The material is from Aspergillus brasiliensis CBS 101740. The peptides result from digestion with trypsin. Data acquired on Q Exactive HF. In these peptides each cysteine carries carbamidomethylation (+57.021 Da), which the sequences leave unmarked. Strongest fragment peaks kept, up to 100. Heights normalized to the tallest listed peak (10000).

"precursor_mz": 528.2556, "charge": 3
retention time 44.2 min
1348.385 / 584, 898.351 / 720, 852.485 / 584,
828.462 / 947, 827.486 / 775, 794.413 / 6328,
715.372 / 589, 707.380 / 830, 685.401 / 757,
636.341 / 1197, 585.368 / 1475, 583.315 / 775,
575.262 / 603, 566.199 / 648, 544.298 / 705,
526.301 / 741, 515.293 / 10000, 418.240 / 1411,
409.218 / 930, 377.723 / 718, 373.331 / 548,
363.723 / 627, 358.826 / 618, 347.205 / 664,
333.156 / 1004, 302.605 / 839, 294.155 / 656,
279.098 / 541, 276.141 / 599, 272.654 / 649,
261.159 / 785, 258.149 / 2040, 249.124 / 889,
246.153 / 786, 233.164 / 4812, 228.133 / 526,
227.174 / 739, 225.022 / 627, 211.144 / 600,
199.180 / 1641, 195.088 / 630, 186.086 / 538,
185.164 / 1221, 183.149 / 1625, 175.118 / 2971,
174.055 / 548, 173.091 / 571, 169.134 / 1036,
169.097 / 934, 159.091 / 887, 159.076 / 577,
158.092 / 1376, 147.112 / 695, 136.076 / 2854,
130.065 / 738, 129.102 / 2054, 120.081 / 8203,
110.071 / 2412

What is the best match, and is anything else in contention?
NAFTGEYDAVPATAR - 0.99

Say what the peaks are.
120.081 -> imm. F | 136.076 -> imm. Y | 158.092 -> a2 | 159.076 -> internal TG | 169.097 -> internal PA | 173.091 -> internal AT | 175.118 -> y1 | 186.086 -> b2 | 246.153 -> y2 | 249.124 -> internal FT | 258.149 -> y5^2+ | 279.098 -> internal YD | 333.156 -> b3 | 347.205 -> y3 | 418.240 -> y4 | 515.293 -> y5 | 685.401 -> y7 | 898.351 -> b8
Likely also present: FLSANLYAR, charge 2, m/z 527.79; its peaks: 261.159 -> b2 | 409.218 -> y3 | 636.341 -> y5 | 707.380 -> y6 | 794.413 -> y7